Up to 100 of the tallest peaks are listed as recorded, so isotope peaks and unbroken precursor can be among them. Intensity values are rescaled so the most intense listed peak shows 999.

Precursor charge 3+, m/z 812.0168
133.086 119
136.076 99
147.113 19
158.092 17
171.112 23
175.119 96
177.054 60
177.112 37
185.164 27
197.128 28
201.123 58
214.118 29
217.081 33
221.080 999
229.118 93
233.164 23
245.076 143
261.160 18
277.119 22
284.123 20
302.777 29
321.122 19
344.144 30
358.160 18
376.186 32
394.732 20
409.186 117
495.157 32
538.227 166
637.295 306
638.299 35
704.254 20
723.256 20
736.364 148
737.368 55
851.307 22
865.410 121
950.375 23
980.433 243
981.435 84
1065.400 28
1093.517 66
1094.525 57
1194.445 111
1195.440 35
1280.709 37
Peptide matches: {"EGYEQDEVDEFLDEVVEAM[+31.9898]R": 0.90}
Molecular formula: C102H152N24O43S
Calculated monoisotopic mass: 2433.0166 Da
Mass error: +4.9 ppm
Share of listed intensity explained: 61%
Measured neutral mass: 2433.029 Da
Fragment matches: y5 at 637.295, y8 at 980.433, y4 at 538.227, y6 at 736.364, internal DE at 245.076, y7 at 865.410, y3 at 409.186, b10 at 1194.445, immonium Y at 136.076, y1 at 175.119, internal EV at 229.118, y8 iso1 at 981.435, y9 at 1093.517, internal EV-28 at 201.123, y9 iso1 at 1094.525, y6 iso1 at 737.368, y5 iso1 at 638.299, b10 iso1 at 1195.440, internal DE-28 at 217.081, internal FLD at 376.186, internal DEV at 344.144, b9 at 1065.400, b8 at 950.375, internal FL-28 at 233.164, b7 at 851.307, internal EF at 277.119, b6-18 at 704.254, y2-17 at 321.122, internal LDE at 358.160, internal FL at 261.160, y1-17 at 158.092

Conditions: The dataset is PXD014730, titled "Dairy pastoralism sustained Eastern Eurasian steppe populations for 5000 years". Experimental condition: organism: Homo sapiens (ancient); material: dental calculus; extract: demineralized, SP3 protein extraction. Protease for the digest: trypsin. Measured on Q Exactive.